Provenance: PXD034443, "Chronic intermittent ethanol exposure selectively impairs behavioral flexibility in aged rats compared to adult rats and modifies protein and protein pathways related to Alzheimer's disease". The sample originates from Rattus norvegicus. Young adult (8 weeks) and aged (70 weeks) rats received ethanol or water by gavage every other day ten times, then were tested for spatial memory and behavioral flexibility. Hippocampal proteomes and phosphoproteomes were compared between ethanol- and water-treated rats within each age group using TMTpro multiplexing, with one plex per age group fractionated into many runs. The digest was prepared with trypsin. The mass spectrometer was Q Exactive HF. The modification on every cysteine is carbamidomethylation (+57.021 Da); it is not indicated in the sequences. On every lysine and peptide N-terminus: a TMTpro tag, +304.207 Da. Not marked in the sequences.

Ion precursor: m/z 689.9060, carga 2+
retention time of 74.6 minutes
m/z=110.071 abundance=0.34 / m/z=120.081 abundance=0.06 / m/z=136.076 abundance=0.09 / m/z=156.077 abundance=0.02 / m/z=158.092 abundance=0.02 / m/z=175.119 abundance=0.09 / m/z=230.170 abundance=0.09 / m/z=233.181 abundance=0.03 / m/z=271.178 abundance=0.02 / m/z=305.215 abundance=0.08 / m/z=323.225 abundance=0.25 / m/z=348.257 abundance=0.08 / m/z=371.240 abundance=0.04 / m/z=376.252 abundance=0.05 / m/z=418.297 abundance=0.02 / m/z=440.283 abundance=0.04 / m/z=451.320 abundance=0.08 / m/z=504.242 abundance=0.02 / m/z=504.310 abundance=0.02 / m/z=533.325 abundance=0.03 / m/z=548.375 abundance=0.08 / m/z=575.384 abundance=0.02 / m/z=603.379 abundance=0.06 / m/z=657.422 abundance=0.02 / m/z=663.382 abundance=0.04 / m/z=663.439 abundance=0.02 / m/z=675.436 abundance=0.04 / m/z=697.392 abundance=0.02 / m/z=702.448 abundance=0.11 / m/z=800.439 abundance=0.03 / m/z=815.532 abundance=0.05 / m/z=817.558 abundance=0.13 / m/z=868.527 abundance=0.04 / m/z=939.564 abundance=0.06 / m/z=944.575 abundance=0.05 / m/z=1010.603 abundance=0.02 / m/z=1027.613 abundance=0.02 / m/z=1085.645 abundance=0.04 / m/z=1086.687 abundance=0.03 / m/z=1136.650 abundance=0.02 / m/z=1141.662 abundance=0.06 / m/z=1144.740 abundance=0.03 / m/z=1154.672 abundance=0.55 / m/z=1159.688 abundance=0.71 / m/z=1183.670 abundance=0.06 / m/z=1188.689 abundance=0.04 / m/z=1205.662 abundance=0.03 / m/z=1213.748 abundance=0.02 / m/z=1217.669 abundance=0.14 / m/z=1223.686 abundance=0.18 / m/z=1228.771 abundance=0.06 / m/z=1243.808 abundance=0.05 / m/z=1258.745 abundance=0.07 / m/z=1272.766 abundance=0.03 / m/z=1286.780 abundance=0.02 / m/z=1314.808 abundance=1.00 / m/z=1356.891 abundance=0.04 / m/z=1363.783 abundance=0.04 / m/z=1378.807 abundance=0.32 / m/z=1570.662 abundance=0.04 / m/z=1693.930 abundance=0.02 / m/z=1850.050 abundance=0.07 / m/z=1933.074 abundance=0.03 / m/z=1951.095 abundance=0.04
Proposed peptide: AAGVVLEM(+15.99)IR, probability 0.90
Elemental formula: C54[13C]7H108N14[15N]2O17S; Calculated mass: 1377.7975 Da; Precursor error: -0.0 ppm; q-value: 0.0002; Source protein: RuvB-like helicase (Ruvbl2, A0A8I6AAZ0); Observed mass: 1377.797 Da
Labelled peaks: 158.092 y1-NH3, 175.119 y1, 271.178 y2-NH3, 305.215 tag ion, 348.257 a1, 371.240 y3-CH4SO, 376.252 b1, 504.310 b3, 575.384 a4, 603.379 b4, 702.448 b5, 815.532 b6, 868.527 y8-CH4SO, 939.564 y9-CH4SO, 944.575 b7, 1027.613 b8-CH4SO, 1378.807 precursor